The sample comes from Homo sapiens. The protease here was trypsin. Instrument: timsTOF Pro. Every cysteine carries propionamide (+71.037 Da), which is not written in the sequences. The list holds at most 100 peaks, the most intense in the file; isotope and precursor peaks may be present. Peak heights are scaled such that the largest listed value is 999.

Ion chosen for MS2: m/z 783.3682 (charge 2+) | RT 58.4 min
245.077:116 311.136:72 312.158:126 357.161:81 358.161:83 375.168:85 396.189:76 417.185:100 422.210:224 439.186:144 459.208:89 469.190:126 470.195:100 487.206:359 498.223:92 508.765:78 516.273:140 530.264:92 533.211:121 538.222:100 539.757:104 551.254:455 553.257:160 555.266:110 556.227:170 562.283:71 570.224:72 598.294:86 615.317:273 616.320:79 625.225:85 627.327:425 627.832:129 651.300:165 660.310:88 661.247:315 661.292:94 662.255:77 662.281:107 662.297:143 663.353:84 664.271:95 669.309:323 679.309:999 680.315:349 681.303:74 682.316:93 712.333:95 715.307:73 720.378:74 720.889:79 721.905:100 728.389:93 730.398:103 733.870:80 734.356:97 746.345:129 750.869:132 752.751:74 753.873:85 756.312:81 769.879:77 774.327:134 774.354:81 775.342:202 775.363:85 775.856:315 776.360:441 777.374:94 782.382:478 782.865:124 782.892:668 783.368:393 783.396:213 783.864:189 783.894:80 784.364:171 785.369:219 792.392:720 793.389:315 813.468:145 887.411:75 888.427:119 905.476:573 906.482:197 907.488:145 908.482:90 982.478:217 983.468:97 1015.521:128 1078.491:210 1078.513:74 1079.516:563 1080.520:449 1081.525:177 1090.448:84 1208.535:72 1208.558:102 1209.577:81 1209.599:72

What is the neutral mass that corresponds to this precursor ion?
1564.722 Da, calculated as (m/z − 1.00728) × 2.

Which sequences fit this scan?
EDLECLIQEQM(ox)K
Conf.: 99%

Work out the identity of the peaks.
245.08 -> b2, 358.16 -> b3, 422.21 -> y3, 459.21 -> a4, 469.19 -> b4-H2O, 487.21 -> b4, 530.26 -> internal-LECL, 551.25 -> y4, 661.25 -> b5, 661.29 -> y5-H2O, 662.26 -> b5 iso1, 662.28 -> y5-NH3, 679.31 -> y5, 680.32 -> y5 iso1, 728.39 -> y6-CH4SO, 756.31 -> b6-H2O, 774.33 -> b6, 774.35 -> precursor-H2O^2, 775.36 -> y6-NH3, 783.37 -> precursor^2, 783.86 -> precursor^2 iso1, 784.36 -> precursor^2 iso2, 792.39 -> y6, 793.39 -> y6 iso1, 887.41 -> b7, 905.48 -> y7, 906.48 -> y7 iso1, 907.49 -> y7 iso2, 1015.52 -> y8-CH4SO, 1079.52 -> y8, 1080.52 -> y8 iso1, 1081.53 -> y8 iso2, 1208.56 -> y9

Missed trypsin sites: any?
Count: 0.